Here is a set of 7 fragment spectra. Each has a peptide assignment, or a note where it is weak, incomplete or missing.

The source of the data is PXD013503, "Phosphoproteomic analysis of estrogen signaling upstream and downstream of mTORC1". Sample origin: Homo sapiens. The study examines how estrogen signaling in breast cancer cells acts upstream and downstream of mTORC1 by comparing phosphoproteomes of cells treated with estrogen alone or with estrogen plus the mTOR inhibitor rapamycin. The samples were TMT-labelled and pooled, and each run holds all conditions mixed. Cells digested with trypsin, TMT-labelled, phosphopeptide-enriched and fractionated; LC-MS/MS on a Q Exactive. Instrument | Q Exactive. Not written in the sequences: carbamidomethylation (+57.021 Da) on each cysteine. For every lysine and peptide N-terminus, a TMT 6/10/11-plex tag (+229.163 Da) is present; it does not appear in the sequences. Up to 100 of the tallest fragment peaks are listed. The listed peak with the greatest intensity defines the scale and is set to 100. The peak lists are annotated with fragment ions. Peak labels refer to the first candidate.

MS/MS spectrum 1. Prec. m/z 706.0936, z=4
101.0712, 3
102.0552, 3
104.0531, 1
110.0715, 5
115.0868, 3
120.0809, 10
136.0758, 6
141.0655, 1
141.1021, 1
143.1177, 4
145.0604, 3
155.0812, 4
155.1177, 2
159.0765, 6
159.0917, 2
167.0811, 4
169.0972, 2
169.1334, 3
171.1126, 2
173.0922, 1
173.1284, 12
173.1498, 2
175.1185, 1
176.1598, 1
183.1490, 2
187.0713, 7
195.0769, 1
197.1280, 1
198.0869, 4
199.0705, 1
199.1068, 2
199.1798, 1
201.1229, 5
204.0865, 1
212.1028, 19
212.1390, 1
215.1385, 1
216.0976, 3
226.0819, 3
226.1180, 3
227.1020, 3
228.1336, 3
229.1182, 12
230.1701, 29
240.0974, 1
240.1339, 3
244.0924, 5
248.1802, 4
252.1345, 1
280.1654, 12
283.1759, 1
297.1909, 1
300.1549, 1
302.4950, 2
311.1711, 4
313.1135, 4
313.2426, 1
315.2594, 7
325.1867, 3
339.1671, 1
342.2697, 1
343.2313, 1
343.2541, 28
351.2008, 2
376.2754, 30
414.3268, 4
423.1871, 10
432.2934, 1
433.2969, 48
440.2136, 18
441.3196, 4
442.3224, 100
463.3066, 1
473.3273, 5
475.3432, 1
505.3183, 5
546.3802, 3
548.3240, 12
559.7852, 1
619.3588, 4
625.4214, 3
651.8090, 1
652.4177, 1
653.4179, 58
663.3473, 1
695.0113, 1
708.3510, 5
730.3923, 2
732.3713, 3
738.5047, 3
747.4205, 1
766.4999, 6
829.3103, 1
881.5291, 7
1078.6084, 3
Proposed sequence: not identified
Observed mass: 2820.345 Da

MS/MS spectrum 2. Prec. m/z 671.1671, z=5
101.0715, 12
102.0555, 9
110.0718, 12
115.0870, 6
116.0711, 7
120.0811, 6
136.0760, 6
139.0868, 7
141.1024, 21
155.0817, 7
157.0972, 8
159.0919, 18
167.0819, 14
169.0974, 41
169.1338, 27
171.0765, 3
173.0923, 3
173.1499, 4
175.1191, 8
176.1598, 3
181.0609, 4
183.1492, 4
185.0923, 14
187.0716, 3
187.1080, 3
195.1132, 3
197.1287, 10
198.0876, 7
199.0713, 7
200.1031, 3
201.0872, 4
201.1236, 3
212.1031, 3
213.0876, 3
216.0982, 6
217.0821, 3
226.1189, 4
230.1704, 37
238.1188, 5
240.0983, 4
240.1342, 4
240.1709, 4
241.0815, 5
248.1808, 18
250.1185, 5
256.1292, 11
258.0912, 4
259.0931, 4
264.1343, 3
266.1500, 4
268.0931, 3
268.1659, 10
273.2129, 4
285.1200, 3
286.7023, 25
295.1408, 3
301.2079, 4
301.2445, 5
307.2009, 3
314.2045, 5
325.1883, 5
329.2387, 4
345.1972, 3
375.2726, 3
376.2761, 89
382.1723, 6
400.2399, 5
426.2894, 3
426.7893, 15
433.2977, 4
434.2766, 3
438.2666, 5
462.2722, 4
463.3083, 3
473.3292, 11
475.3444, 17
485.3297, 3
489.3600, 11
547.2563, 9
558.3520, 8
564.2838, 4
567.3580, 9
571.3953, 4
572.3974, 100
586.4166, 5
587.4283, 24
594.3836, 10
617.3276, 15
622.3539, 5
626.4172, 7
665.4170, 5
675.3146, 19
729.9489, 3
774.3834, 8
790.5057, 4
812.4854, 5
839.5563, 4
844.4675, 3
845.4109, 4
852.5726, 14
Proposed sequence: no peptide assigned
Observed mass: 3350.799 Da

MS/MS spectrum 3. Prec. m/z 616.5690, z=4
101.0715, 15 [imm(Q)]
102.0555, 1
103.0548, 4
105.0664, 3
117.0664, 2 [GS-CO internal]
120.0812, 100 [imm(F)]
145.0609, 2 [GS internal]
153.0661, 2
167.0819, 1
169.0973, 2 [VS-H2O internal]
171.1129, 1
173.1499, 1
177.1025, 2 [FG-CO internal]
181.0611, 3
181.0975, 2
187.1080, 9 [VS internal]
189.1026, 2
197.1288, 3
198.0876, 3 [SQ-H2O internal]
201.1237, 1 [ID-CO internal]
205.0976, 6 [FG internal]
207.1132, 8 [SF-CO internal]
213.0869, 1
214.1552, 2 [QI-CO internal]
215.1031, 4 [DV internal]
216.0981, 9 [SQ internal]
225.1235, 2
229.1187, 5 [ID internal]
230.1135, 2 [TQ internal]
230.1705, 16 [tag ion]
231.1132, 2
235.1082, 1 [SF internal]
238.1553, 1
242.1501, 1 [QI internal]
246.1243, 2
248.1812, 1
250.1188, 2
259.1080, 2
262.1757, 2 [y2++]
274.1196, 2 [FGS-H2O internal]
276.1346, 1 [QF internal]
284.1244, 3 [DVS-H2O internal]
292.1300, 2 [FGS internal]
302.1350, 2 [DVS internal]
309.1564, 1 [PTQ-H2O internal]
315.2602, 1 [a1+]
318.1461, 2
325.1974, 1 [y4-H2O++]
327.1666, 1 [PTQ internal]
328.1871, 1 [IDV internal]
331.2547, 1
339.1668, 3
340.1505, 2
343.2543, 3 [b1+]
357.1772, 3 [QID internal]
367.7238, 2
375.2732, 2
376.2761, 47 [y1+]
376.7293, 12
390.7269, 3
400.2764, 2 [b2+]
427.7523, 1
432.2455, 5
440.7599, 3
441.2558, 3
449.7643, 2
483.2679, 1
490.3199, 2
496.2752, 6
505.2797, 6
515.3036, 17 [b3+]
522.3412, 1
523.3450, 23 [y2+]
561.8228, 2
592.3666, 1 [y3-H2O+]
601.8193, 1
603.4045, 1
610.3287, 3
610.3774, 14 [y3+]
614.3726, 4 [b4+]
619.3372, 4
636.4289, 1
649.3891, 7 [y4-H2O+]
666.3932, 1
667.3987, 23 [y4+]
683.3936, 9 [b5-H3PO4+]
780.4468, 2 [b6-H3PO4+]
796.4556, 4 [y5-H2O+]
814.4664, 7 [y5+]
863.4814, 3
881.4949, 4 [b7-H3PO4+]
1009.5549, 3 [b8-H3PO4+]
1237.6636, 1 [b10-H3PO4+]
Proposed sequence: LGDVS(+79.97)PTQIDVSQFGSFK
Est. probability: 0.98
Elemental formula: C102[13C]8H174N23[15N]2O36P; Intensity explained: 78%; Observed mass: 2462.247 Da

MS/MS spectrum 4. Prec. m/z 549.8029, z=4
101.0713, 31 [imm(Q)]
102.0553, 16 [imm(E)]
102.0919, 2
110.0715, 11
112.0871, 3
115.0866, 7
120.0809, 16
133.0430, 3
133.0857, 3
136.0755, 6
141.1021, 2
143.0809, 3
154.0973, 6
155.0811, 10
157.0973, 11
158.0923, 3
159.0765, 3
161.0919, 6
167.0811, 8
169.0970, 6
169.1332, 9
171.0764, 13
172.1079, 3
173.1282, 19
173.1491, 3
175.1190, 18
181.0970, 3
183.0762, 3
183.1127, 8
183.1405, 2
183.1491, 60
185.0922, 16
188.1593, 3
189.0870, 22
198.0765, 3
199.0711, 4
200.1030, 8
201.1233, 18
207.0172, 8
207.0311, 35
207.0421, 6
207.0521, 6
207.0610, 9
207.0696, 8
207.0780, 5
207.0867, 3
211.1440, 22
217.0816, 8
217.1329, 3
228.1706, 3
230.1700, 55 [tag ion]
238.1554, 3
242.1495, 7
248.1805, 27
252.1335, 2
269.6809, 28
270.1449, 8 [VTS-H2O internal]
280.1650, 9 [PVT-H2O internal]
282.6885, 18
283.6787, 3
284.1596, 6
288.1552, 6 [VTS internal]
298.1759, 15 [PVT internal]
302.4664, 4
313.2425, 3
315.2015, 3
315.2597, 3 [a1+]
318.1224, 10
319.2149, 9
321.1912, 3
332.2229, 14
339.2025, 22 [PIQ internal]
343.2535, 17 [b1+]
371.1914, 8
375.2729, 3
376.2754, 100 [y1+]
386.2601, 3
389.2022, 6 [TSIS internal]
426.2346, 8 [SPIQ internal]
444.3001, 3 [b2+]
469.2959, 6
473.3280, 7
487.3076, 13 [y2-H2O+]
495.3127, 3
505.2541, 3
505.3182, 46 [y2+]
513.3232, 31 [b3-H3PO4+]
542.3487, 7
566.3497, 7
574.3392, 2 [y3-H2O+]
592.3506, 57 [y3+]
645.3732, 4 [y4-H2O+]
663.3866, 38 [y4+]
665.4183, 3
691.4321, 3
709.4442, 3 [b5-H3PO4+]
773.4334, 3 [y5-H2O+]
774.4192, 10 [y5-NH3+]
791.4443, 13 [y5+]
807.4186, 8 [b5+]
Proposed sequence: LTS(+79.97)PVTSISPIQASEK
Est. probability: 0.95
Elemental formula: C88[13C]8H165N20[15N]2O33P; Intensity explained: 45%; Observed mass: 2195.182 Da

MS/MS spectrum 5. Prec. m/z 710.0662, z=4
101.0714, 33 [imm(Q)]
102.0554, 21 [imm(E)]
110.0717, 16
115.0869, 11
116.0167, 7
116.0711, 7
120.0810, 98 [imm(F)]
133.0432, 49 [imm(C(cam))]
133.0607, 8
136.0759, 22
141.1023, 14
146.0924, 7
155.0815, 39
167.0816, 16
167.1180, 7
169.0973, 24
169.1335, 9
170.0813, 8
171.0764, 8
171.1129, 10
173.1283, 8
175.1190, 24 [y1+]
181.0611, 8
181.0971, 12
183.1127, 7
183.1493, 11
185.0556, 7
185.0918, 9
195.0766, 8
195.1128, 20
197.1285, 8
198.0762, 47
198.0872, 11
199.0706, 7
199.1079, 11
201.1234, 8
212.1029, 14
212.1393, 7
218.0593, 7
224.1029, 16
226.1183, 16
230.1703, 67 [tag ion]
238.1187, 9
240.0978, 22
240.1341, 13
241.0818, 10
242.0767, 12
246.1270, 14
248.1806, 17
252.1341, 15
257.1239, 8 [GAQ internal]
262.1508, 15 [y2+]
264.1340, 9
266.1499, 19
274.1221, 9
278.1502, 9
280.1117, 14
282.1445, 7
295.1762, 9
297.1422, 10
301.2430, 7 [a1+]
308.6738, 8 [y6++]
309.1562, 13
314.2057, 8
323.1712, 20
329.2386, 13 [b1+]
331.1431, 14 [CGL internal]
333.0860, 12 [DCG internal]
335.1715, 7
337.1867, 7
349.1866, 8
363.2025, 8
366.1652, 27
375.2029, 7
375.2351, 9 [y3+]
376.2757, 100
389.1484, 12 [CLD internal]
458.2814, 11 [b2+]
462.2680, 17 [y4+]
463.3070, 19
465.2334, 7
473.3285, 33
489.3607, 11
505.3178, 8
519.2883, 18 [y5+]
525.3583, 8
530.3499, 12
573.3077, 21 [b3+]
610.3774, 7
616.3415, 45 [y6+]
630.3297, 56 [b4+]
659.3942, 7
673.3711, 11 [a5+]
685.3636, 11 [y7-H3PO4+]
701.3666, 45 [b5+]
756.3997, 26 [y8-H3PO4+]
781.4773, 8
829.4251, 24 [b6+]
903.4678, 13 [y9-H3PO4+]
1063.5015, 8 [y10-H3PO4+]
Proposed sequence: VEDGAQQCLDCGLCFAS(+79.97)PGSLSR with an M+1 precursor
Est. probability: 0.99
Elemental formula: C110[13C]4H184N32[15N]O43PS3; Intensity explained: 42%; Observed mass: 2836.236 Da (M+1 peak)

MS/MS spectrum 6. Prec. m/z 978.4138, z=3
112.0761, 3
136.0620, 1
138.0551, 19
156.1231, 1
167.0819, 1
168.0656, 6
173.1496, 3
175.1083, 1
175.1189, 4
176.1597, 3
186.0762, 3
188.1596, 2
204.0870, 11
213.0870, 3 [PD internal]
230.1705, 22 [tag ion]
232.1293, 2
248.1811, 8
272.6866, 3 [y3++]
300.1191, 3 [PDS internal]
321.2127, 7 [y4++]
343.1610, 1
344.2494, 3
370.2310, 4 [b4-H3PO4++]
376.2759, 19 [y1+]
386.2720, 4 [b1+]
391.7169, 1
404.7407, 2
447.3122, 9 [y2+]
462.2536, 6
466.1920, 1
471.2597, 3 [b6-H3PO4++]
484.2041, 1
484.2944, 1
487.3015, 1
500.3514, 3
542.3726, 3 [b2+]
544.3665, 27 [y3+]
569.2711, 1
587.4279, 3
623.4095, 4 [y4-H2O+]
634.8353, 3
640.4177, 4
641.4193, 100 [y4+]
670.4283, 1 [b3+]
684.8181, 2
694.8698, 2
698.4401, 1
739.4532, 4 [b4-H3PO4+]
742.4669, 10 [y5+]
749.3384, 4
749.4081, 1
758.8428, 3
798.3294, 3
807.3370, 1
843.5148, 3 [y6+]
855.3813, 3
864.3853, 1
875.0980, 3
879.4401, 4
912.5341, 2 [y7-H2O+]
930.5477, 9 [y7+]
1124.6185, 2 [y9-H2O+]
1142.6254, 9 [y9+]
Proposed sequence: RRQS(+79.97)SDS(+79.97)CS(+79.97)EEPDSTTPPAK
Est. probability: 0.60
Other possibilities: RRQS(+79.97)SDSCS(+79.97)EEPDS(+79.97)TTPPAK (prob. 0.10); RRQS(+79.97)SDS(+79.97)CSEEPDS(+79.97)TTPPAK (prob. 0.05); RRQS(+79.97)S(+79.97)DSCS(+79.97)EEPDSTTPPAK (prob. 0.05)
Observed mass: 2932.220 Da

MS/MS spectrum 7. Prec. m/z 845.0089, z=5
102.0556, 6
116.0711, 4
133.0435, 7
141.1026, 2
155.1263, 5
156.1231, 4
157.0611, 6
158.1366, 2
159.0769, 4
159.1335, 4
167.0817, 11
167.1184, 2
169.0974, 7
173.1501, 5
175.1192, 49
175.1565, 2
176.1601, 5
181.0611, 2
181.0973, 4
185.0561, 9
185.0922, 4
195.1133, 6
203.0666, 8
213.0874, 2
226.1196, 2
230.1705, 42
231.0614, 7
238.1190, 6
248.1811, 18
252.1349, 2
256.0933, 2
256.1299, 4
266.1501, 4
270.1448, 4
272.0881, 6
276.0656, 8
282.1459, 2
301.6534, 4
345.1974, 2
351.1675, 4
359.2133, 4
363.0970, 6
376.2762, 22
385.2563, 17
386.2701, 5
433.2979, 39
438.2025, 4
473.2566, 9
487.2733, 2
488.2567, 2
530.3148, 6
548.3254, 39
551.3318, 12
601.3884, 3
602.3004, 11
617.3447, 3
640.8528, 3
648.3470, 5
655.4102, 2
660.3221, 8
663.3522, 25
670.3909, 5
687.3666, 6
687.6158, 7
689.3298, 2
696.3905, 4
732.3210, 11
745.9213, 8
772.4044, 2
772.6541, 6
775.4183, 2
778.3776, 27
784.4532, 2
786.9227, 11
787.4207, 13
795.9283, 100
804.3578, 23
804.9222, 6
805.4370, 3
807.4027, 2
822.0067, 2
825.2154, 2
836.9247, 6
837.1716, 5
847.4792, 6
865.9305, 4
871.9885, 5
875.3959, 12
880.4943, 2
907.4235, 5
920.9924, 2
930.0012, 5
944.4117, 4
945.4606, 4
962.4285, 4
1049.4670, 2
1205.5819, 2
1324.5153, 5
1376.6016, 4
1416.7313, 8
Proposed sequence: no reliable match
Observed mass: 4220.008 Da